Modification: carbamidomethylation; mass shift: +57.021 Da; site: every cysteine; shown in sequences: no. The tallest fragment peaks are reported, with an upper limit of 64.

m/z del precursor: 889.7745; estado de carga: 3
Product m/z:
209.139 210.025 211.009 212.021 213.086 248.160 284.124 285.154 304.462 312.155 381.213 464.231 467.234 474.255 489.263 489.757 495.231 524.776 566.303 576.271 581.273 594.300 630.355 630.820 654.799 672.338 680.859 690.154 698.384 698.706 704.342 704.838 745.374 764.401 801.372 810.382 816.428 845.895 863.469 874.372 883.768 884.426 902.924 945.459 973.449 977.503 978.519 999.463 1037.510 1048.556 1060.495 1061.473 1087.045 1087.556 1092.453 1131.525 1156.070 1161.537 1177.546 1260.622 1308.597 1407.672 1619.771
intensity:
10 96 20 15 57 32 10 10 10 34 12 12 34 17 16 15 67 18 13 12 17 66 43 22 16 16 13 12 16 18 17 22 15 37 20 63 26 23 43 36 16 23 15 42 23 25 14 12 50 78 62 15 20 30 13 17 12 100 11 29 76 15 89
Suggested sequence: TAANHVGLVNAPDVFTDEADRPETK [99%]
PTMs: none
Precursor mass error: +3.0 ppm
Intensity explained: 76%
Cleavages seen: 16 of 24
Neutral mass: 2666.302 Da
Order not fixed by the main ion series: T1-H5, G7-L8, P12-D13, P22-E23, T24-K25
Labelled peaks: {"y(2)": 248.160, "y(4)": 474.255, "y(5)": 630.355, "y(6)": 745.374, "y(7)": 816.428, "y(8)": 945.459, "y(9)": 1060.495, "y(10)": 1161.537, "y(10)²⁺": 581.273, "y(11)": 1308.597, "y(11)²⁺": 654.799, "y(12)": 1407.672, "y(12)²⁺": 704.342, "y(14)": 1619.771, "y(14)²⁺": 810.382, "y(15)²⁺": 845.895, "y(16)²⁺": 902.924, "y(19)²⁺": 1037.510, "y(20)²⁺": 1087.045, "b(5)": 495.231, "b(6)": 594.300, "b(8)": 764.401, "b(9)": 863.469, "b(10)": 977.503, "b(10)²⁺": 489.263, "b(11)": 1048.556, "b(11)²⁺": 524.776, "b(13)": 1260.622, "b(13)²⁺": 630.820, "y(8)-H2O²⁺": 464.231, "y(14)-H2O²⁺": 801.372, "a(5)": 467.234, "a(6)": 566.303, "prec-H2O³⁺": 883.768, "internal-PD": 213.086, "internal-APD": 284.124, "internal-VNA": 285.154, "internal-PDV": 312.155, "y(12)²⁺ iso1": 704.838, "y(20)²⁺ iso1": 1087.556}

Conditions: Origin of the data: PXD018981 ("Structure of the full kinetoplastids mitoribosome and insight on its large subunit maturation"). The study's record names Leishmania tarentolae and Trypanosoma cruzi cruzi. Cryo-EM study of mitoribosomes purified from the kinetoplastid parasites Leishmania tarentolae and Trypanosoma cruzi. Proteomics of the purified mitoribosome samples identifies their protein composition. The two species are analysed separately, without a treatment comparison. Protease used: trypsin. Measured on Q Exactive.